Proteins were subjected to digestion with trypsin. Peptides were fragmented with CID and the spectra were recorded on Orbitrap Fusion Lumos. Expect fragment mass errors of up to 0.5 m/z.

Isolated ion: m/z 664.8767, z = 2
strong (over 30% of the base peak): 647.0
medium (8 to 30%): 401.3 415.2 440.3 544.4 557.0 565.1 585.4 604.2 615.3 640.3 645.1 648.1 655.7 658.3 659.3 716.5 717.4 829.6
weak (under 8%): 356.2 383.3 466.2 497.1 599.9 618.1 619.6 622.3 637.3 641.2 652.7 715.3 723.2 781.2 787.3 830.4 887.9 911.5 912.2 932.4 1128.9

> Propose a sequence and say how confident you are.
VTAEVLGETKGPK
P(correct): 99%

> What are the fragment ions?
- y6, 659.3
- y7, 716.5
- y8, 829.6
- y8++, 415.2
- y11++, 565.1
- y12++, 615.3
- b4, 401.3
- y9-NH3, 911.5
- b4-H2O, 383.3
- parent-H2O++, 655.7
- y8 13C, 830.4